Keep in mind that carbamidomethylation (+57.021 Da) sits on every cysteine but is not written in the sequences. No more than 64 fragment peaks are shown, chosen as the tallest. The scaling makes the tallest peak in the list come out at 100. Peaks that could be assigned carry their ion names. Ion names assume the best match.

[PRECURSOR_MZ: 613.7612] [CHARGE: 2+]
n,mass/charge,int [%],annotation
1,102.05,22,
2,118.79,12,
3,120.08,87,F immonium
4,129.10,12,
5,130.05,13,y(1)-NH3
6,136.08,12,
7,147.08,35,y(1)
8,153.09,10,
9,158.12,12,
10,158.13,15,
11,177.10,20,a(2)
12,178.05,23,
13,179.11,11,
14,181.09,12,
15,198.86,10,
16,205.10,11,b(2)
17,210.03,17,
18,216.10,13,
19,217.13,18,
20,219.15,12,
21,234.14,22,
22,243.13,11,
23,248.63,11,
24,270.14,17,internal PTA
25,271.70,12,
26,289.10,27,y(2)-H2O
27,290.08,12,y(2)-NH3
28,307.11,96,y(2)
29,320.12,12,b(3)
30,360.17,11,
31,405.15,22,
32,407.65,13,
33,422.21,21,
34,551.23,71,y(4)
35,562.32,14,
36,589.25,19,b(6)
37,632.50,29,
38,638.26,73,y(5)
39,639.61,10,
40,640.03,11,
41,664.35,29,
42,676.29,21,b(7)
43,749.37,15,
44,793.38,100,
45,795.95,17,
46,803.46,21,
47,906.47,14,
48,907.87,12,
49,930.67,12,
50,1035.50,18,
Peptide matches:
  GFDPTASPFCQ | firm, 99%
Modified residues: only the fixed ones
Elemental formula: C54H75N13O18S
Cleavages seen: 6 of 10
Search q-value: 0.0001
Source protein: Zinc finger CCCH domain-containing protein 4 (ZC3H4, Q9UPT8)
Location: 1293-1303
Order not shown by the fragments: G1-F2, P4-A6, P8-F9

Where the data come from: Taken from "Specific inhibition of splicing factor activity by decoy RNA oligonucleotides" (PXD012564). The sample comes from Homo sapiens. Experimental condition: strain: HEK293; material: nuclear extract; extract: biotinylated RNA oligonucleotide pull-down. The digest was prepared with trypsin. Run on Q Exactive. The software merged each recognised isotope cluster into one peak at charge 1.